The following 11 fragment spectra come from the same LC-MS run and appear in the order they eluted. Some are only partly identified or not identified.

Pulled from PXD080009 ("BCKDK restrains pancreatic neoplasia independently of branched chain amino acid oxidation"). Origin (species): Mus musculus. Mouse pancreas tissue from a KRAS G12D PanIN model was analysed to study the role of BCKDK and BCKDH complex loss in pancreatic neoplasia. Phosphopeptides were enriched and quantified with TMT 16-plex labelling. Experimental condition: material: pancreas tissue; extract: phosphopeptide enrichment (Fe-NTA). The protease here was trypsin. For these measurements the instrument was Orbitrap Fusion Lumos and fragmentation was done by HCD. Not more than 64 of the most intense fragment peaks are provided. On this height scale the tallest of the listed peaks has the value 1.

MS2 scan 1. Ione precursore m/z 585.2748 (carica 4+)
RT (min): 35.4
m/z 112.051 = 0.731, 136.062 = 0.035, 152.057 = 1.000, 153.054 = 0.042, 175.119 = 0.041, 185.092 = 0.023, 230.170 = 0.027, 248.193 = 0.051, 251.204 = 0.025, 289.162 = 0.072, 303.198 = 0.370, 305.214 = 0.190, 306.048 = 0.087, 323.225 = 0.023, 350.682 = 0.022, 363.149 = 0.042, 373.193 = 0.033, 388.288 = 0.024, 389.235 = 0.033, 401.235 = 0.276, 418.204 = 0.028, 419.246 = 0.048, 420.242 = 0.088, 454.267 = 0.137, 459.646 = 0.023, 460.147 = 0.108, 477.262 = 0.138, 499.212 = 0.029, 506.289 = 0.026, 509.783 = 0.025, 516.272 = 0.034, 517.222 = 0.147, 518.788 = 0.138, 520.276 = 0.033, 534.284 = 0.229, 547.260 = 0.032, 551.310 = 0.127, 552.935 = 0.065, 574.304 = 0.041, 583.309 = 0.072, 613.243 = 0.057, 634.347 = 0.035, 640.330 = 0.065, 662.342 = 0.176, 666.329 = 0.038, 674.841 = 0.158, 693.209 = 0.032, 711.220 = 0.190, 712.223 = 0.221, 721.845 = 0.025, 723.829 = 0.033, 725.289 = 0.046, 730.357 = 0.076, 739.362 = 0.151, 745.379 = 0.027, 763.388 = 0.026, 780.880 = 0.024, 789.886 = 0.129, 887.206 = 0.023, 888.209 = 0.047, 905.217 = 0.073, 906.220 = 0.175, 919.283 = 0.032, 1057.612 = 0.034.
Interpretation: (tmtpro)-DGGQTES(ph)NEEGK(tmtpro)ENR [confident]
PTMs: a TMTpro tag on the N-terminus, phosphorylation on S7 and a TMTpro tag on K12
Bond coverage: 13 of 14
Neutral mass: 2337.070 Da
Fragment ions: y1+ = 175.119; y2+ = 289.162; tag ion = 305.214; y3+ = 418.204; b1+ = 420.242; y5++ = 454.267; b2+ = 477.262; a3+ = 506.289; y6-H2O++ = 509.783; b3-H2O+ = 516.272; y6++ = 518.788; b3+ = 534.284; y7-H2O++ = 574.304; y7++ = 583.309; a4+ = 634.347; y8++ = 640.330; b4+ = 662.342; y9-H3PO4++ = 674.841; y9++ = 723.829; y10-H3PO4++ = 739.362; b5-H2O+ = 745.379; b5+ = 763.388; y11-H3PO4++ = 789.886

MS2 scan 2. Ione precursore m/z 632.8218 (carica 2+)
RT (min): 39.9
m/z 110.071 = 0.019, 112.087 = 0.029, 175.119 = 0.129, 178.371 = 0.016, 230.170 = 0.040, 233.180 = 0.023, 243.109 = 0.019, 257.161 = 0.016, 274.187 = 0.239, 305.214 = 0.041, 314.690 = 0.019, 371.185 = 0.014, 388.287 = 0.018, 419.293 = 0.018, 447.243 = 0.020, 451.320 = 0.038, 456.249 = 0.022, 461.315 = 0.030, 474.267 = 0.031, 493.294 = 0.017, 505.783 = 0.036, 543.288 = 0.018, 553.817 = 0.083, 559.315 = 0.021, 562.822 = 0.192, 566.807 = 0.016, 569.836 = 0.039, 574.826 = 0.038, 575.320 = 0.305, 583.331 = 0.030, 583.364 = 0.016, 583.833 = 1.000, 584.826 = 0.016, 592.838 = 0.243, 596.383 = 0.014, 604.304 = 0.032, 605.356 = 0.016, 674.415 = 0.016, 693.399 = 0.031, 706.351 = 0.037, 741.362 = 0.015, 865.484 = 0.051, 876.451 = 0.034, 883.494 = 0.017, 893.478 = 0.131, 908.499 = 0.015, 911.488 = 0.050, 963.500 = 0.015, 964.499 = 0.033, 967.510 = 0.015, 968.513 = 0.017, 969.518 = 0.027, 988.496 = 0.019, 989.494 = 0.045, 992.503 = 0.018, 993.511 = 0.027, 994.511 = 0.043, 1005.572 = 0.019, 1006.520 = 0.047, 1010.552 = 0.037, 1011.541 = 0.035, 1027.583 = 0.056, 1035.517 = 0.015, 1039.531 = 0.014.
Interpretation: (tmtpro)-RYS(ph)AEVR [confident]
PTMs: a TMTpro tag on the N-terminus and phosphorylation on S3
Bond coverage: 4 of 6
Neutral mass: 1263.629 Da
Fragment ions: imm. R-NH3 = 112.087; y1+ = 175.119; y2-NH3+ = 257.161; y2+ = 274.187; tag ion = 305.214; b5-H3PO4++ = 447.243; y4-H2O+ = 456.249; b1+ = 461.315; y4+ = 474.267; y5-H3PO4+ = 543.288; prec-H3PO4++ = 583.833; a2+ = 596.383; b3-H3PO4+ = 693.399; y6-H3PO4+ = 706.351; b5-H3PO4+ = 893.478

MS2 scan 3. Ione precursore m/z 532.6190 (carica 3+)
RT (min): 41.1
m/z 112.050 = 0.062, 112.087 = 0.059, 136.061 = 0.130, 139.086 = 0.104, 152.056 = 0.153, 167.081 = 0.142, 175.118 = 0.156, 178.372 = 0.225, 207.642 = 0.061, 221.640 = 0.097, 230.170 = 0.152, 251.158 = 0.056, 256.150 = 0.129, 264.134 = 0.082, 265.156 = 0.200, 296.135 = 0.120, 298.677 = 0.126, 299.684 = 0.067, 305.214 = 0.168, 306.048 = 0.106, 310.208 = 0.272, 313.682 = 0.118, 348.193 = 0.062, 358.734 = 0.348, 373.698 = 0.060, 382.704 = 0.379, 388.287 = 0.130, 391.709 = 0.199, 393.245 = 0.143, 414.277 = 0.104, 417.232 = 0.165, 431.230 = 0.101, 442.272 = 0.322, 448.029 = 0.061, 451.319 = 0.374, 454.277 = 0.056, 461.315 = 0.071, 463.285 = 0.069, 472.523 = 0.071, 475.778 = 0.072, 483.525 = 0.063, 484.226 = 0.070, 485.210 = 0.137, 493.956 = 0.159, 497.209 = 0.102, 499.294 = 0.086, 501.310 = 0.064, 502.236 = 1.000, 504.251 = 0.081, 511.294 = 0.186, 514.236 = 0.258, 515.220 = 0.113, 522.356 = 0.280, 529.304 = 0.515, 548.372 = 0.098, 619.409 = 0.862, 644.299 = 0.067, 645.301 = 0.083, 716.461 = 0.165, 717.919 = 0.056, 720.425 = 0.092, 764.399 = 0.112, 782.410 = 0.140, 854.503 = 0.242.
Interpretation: (tmtpro)-HSPS(ph)SPPAK(tmtpro) [tentative] / (tmtpro)-HSPSS(ph)PPAK(tmtpro) [tentative]
Neutral mass: 1594.835 Da
Fragment ions (first sequence): b1++ = 221.640; b2-H2O++ = 256.150; b2++ = 265.156; tag ion = 305.214; y3++ = 310.208; b3++ = 313.682; b4-H3PO4++ = 348.193; y4++ = 358.734; b5-H3PO4++ = 391.709; y5-H2O++ = 393.245; a1+ = 414.277; b1+ = 442.272; y1+ = 451.319; a2+ = 501.310; b2-H2O+ = 511.294; y2+ = 522.356; b2+ = 529.304; y3+ = 619.409; y4+ = 716.461; b5-H3PO4+ = 782.410

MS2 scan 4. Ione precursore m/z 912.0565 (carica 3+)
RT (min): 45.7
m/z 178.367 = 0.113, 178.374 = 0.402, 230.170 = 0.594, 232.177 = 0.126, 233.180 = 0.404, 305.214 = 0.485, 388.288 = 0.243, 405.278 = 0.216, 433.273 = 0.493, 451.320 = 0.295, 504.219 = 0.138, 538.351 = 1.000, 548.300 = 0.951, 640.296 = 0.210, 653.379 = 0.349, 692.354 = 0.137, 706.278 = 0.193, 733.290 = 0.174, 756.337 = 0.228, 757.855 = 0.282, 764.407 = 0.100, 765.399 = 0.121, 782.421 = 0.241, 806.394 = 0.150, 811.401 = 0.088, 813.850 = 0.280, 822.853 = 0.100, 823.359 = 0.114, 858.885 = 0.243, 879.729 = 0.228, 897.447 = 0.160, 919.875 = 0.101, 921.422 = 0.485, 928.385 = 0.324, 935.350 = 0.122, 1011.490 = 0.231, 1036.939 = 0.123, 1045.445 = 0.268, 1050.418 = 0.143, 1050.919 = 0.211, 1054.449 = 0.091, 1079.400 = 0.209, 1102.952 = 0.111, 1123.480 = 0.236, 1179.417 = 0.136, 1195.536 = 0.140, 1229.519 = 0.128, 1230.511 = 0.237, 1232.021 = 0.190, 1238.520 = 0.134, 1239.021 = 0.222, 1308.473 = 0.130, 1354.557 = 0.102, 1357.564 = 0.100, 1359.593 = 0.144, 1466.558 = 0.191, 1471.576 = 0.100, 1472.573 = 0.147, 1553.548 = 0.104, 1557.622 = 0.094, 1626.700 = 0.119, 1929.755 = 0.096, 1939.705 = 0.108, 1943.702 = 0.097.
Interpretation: (tmtpro)-QNGSNDSDRYS(ph)DNDEDSK(tmtpro) [tentative] / (tmtpro)-QNGSNDS(ph)DRYSDNDEDSK(tmtpro) [doubtful] / (tmtpro)-QNGS(ph)NDSDRYSDNDEDSK(tmtpro) [doubtful]
Neutral mass: 2733.148 Da
Fragment ions (first sequence): tag ion = 305.214; a1+ = 405.278; b1+ = 433.273; y1+ = 451.320; y2+ = 538.351; y3+ = 653.379; y10-H3PO4++ = 757.855; y4-H2O+ = 764.407; y4-NH3+ = 765.399; y4+ = 782.421; y12-H3PO4++ = 858.885; y5+ = 897.447; y6+ = 1011.490; y16-H3PO4++ = 1045.445; y8-H3PO4+ = 1195.536; y13+ = 1929.755

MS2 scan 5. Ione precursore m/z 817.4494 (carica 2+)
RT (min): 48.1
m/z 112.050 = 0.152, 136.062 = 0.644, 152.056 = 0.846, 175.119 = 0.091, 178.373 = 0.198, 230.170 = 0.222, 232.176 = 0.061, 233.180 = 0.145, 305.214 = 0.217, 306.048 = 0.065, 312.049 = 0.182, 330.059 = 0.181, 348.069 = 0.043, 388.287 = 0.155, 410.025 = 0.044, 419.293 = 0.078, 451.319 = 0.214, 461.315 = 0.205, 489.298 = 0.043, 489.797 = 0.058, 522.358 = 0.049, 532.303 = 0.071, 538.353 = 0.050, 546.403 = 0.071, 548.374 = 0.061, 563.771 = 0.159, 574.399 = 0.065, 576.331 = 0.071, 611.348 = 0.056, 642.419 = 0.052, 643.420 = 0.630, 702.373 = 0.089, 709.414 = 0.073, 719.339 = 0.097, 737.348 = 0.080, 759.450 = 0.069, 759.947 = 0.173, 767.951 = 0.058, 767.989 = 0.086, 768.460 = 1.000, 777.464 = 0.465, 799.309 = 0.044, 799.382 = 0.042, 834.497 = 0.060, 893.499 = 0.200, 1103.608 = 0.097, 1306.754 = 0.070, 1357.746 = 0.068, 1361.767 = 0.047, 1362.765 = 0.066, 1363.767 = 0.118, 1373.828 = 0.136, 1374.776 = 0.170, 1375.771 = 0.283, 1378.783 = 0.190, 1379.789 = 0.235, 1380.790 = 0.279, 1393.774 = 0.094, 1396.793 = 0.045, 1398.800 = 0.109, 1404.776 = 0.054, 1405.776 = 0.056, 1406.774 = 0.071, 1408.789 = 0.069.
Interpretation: (tmtpro)-RLS(ph)PSGNSK(tmtpro) [confident]
PTMs: a TMTpro tag on the N-terminus, phosphorylation on S3 and a TMTpro tag on K9
Bond coverage: 6 of 8
Neutral mass: 1632.884 Da
Fragment ions: tag ion = 305.214; y1+ = 451.319; b1+ = 461.315; y2+ = 538.353; a2+ = 546.403; b2+ = 574.399; b3-H3PO4+ = 643.420; y4+ = 709.414; prec-H3PO4++ = 768.460; y6+ = 893.499

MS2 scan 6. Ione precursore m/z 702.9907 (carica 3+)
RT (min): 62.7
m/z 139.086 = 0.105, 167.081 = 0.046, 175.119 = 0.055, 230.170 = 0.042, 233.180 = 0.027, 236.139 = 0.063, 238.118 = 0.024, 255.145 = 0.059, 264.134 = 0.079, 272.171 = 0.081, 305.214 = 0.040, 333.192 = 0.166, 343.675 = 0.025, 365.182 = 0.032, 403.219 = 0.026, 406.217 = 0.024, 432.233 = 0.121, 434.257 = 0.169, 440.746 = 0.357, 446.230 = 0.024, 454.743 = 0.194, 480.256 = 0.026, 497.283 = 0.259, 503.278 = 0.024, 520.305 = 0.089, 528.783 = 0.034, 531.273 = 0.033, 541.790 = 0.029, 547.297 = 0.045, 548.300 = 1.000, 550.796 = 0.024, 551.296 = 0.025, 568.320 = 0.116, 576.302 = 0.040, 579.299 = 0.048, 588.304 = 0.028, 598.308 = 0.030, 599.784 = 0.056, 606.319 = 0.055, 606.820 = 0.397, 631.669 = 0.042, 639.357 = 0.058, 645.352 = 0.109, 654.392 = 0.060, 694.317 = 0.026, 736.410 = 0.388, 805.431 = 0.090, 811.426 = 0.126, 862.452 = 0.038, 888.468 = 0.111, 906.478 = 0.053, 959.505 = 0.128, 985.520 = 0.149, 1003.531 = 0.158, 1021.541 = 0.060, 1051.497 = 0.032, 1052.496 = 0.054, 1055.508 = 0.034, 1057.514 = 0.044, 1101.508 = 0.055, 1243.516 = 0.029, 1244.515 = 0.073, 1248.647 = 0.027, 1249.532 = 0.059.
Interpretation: (tmtpro)-ENPPS(ph)PPTS(ph)PAAPQPR [confident]
PTMs: a TMTpro tag on the N-terminus, phosphorylation on S5 and phosphorylation on S9
Bond coverage: 11 of 15
Neutral mass: 2105.950 Da
Fragment ions: y1+ = 175.119; y2-NH3+ = 255.145; y2+ = 272.171; tag ion = 305.214; y8-H3PO4++ = 403.219; b1+ = 434.257; y4-NH3+ = 480.256; y4+ = 497.283; a2+ = 520.305; b2-NH3+ = 531.273; b2+ = 548.300; y11-H3PO4++ = 550.796; y5-NH3+ = 551.296; y5+ = 568.320; y11++ = 599.784; y6+ = 639.357; b3+ = 645.352; y7+ = 736.410; y8-H3PO4+ = 805.431; b5-H3PO4+ = 811.426; y9-H3PO4+ = 906.478; y10-H3PO4+ = 1003.531; y10+ = 1101.508

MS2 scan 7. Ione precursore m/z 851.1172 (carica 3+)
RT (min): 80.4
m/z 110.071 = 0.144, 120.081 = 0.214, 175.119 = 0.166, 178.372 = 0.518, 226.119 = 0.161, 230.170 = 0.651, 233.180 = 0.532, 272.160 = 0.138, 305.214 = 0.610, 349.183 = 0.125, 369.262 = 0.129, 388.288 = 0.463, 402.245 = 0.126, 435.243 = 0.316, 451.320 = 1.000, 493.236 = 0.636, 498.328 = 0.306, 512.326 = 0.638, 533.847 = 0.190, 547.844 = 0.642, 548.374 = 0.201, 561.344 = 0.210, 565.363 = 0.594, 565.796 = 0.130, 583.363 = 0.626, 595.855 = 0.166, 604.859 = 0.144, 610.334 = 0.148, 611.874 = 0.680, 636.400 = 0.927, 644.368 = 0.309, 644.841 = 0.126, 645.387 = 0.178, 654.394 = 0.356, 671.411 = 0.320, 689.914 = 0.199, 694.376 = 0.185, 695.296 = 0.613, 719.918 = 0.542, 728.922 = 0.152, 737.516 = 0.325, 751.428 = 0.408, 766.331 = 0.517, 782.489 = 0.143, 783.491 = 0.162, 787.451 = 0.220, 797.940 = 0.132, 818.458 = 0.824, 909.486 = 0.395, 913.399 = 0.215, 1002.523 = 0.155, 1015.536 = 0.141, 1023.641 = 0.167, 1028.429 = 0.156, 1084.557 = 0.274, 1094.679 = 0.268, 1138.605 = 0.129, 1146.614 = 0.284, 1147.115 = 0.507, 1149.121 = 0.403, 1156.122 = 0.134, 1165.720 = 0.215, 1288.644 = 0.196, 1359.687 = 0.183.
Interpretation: (tmtpro)-K(tmtpro)TGQAAGFS(ph)YTDANK(tmtpro) [fairly confident]
PTMs: a TMTpro tag on the N-terminus, a TMTpro tag on K1, phosphorylation on S9 and a TMTpro tag on K15
Bond coverage: 10 of 14
Neutral mass: 2550.330 Da
Fragment ions: imm. F = 120.081; tag ion = 305.214; b1++ = 369.262; y1+ = 451.320; b4++ = 512.326; b5++ = 547.844; y2+ = 565.363; b6++ = 583.363; b7++ = 611.874; y3+ = 636.400; b9-H3PO4++ = 719.918; b1+ = 737.516; y4+ = 751.428; prec-H3PO4+++ = 818.458; b12-H3PO4++ = 909.486; y6+ = 1015.536; b4+ = 1023.641; y7-H3PO4+ = 1084.557; b5+ = 1094.679; b6+ = 1165.720; y9-H3PO4+ = 1288.644; y10-H3PO4+ = 1359.687

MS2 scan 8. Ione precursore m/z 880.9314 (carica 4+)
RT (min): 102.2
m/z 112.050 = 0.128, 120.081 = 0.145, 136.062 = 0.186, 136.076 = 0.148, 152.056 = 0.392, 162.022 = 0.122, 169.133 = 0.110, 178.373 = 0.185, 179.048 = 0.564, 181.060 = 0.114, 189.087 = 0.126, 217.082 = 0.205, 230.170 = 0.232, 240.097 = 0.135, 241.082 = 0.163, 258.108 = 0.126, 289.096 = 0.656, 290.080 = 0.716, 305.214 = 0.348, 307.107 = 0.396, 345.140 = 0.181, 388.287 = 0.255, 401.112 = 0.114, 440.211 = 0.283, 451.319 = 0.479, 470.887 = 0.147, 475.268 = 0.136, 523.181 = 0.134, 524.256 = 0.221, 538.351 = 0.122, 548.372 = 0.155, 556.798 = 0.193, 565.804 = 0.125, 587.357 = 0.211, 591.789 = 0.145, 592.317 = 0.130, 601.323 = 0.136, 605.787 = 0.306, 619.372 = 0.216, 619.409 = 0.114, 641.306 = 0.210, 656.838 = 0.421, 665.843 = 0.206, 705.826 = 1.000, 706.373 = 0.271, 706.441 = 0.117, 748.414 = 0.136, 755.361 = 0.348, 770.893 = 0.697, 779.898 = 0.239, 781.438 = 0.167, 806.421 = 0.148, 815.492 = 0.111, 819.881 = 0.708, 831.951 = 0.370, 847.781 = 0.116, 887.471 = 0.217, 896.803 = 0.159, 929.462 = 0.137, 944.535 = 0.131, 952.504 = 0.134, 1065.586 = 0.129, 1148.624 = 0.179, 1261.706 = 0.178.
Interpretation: (tmtpro)-RGS(ph)GHPAYAEVEPVGEK(tmtpro)EGFIVSEQC(cam) [fairly confident]
PTMs: a TMTpro tag on the N-terminus, phosphorylation on S3, a TMTpro tag on K17 and carbamidomethylation on C26
Bond coverage: 11 of 25
Neutral mass: 3519.696 Da
Fragment ions: imm. F = 120.081; imm. Y = 136.076; y1+ = 179.048; internal-SE-CO = 189.087; internal-SE = 217.082; internal-EQ-H2O = 240.097; internal-EQ = 258.108; y2-H2O+ = 289.096; y2-NH3+ = 290.080; tag ion = 305.214; y2+ = 307.107; internal-SEQ = 345.140; b5++ = 440.211; b10+++ = 470.887; b7-H3PO4++ = 475.268; y4+ = 523.181; b7++ = 524.256; b8-H3PO4++ = 556.798; b3-H3PO4+ = 587.357; b9-H3PO4++ = 592.317; b8++ = 605.787; internal-GEK(tmtpro) = 619.372; b9++ = 641.306; b10-H3PO4++ = 656.838; b10++ = 705.826; b11-H3PO4++ = 706.373; internal-GEK(tmtpro)E = 748.414; b11++ = 755.361; b12-H3PO4++ = 770.893; b5-H3PO4+ = 781.438; internal-PVGEK(tmtpro) = 815.492; b12++ = 819.881; b20+++ = 929.462; internal-PVGEK(tmtpro)E = 944.535

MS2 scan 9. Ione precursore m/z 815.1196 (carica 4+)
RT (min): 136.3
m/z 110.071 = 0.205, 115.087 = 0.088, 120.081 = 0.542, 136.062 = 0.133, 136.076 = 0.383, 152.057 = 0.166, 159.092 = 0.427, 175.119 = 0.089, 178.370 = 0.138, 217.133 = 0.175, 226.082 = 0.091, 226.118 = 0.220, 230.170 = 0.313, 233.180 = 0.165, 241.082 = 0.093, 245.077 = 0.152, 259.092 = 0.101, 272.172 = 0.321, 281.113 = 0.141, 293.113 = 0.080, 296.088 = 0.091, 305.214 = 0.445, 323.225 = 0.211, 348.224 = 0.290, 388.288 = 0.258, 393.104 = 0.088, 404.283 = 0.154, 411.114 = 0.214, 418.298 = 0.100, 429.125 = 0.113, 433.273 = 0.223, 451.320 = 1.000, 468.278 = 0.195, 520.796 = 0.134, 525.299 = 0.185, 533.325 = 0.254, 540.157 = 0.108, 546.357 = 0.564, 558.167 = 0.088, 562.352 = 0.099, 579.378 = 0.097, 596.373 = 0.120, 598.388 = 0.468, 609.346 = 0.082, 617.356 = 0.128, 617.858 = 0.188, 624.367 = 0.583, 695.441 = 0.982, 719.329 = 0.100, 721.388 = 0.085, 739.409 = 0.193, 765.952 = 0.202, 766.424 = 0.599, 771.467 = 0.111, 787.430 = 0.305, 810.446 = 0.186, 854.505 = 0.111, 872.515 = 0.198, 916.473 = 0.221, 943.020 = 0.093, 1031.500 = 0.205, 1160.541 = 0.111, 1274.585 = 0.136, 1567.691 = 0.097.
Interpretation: (tmtpro)-YGVYEDENYEVES(ph)DDEEIPFK(tmtpro) [fairly confident]
PTMs: a TMTpro tag on the N-terminus, phosphorylation on S13 and a TMTpro tag on K21
Bond coverage: 11 of 20
Neutral mass: 3256.449 Da
Fragment ions: imm. F = 120.081; imm. Y = 136.076; tag ion = 305.214; y3++ = 348.224; y1+ = 451.320; b1+ = 468.278; b2+ = 525.299; a3+ = 596.373; y2+ = 598.388; b3+ = 624.367; y3+ = 695.441; b4+ = 787.430; b5+ = 916.473; b6+ = 1031.500; b7+ = 1160.541; b8+ = 1274.585

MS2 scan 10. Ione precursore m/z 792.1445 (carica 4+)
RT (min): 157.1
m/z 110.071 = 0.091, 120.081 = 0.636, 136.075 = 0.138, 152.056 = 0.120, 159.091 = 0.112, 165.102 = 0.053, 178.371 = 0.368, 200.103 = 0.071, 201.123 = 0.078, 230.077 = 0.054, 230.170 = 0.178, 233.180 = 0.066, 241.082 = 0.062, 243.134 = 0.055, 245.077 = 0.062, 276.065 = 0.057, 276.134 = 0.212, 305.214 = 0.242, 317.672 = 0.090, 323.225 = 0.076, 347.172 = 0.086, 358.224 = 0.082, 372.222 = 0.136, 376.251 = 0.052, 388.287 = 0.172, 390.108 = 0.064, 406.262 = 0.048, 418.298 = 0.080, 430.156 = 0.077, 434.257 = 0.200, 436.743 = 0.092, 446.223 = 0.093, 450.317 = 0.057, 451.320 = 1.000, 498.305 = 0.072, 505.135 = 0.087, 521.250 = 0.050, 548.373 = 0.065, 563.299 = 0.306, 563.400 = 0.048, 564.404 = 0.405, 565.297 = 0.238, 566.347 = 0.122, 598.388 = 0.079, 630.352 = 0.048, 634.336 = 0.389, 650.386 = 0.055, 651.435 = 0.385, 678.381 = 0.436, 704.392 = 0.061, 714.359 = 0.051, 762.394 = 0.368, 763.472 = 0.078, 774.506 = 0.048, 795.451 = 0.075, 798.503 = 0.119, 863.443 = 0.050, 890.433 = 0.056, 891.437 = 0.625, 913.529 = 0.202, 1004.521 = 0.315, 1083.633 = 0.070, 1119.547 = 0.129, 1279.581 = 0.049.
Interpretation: (tmtpro)-EEAQEIDC(cam)NDEAVFQAVDFSLK(tmtpro) [confident]
PTMs: a TMTpro tag on the N-terminus, carbamidomethylation on C8 and a TMTpro tag on K22
Bond coverage: 14 of 21
Neutral mass: 3164.549 Da
Fragment ions: imm. F = 120.081; internal-AQ = 200.103; internal-SL = 201.123; internal-ND = 230.077; internal-EI = 243.134; internal-DE = 245.077; internal-DC(cam) = 276.065; internal-FQ = 276.134; tag ion = 305.214; internal-FQA = 347.172; internal-DC(cam)N = 390.108; a1+ = 406.262; internal-NDEA = 430.156; b1+ = 434.257; y1+ = 451.320; internal-DC(cam)ND = 505.135; b2+ = 563.299; y2+ = 564.404; b3+ = 634.336; y3+ = 651.435; b4+ = 762.394; y4+ = 798.503; a5+ = 863.443; b5+ = 891.437; y5+ = 913.529; b6+ = 1004.521; y7+ = 1083.633; b7+ = 1119.547; b8+ = 1279.581

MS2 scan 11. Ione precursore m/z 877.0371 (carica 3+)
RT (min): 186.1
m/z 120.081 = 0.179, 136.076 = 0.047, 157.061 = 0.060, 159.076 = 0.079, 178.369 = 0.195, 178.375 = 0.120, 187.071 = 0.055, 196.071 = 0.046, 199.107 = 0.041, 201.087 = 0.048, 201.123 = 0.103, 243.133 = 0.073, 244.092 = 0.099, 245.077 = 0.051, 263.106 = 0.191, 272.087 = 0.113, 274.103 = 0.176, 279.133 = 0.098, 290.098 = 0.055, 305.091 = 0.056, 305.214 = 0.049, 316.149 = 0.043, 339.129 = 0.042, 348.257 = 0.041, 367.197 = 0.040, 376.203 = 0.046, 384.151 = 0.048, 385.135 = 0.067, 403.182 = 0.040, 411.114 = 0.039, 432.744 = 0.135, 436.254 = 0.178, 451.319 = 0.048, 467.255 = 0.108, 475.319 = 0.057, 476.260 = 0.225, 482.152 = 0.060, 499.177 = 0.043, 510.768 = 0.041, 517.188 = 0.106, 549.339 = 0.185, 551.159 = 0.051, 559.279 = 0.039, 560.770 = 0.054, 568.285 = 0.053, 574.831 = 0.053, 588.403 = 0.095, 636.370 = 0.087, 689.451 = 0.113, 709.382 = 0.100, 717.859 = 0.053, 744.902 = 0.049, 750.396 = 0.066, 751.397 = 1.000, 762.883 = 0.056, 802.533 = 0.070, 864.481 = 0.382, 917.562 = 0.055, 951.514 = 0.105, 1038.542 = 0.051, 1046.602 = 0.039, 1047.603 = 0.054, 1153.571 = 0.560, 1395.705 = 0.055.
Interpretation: (tmtpro)-MISDISSDIEALGC(cam)SMDQDS(ph)A [leaning] / (tmtpro)-MISDISSDIEALGC(cam)S(ph)MDQDSA [doubtful]
Neutral mass: 2628.089 Da
Fragment ions (first sequence): y2-H3PO4+ = 159.076; internal-EA = 201.087; internal-IS = 201.123; internal-IE = 243.133; internal-DQ = 244.092; internal-SSD-H2O = 272.087; y3-H3PO4+ = 274.103; internal-SSD = 290.098; internal-GC(cam)S = 305.091; tag ion = 305.214; internal-ISD = 316.149; internal-SDIS = 403.182; b1+ = 436.254; y5-H3PO4+ = 517.188; b2+ = 549.339; b3+ = 636.370; b4+ = 751.397; b5+ = 864.481; b6+ = 951.514; b7+ = 1038.542; b8+ = 1153.571; b10+ = 1395.705